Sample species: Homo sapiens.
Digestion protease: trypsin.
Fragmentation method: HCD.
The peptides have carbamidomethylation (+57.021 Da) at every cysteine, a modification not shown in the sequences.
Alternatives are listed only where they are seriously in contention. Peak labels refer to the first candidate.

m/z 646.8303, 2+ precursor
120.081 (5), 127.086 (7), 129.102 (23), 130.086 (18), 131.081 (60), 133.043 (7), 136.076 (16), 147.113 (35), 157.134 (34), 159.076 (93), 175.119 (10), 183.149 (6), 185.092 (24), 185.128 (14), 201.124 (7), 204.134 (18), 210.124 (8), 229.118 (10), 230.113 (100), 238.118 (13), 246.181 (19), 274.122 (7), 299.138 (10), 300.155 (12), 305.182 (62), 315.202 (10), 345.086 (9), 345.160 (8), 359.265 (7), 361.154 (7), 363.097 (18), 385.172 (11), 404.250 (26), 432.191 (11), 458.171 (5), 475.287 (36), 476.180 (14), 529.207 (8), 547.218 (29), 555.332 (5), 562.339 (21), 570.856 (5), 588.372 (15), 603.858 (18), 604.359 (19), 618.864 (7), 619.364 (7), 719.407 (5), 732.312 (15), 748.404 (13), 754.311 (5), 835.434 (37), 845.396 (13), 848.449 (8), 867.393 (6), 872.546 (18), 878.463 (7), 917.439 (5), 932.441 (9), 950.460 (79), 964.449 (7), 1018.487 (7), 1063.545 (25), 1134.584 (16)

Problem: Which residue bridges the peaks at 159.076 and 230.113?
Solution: That is a gap of 71.037, so it matches alanine (A) (residue mass 71.037).

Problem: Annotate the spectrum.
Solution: 129.102 [y1-H2O]; 130.086 [y1-NH3]; 131.081 [a2]; 133.043 [imm(C(cam))]; 147.113 [y1]; 157.134 [int AI-CO]; 159.076 [b2]; 185.128 [int AI]; 201.124 [int VT]; 204.134 [y2]; 229.118 [int ID]; 230.113 [b3]; 274.122 [int CI]; 300.155 [int AID]; 305.182 [y3]; 345.086 [int DSC-H2O]; 345.160 [int CIA]; 361.154 [int SCI]; 363.097 [int DSC]; 404.250 [y4]; 432.191 [int SCIA]; 475.287 [y5]; 476.180 [int IDSC]; 588.372 [y6]; 748.404 [y7]; 835.434 [y8]; 950.460 [y9]; 1063.545 [y10]; 1134.584 [y11]

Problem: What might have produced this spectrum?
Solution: SAAIDSCIAVTGK (99%)

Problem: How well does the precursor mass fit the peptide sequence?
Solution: The expected m/z is 646.8294, making the error +1.4 ppm.

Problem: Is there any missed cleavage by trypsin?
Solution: No site was missed.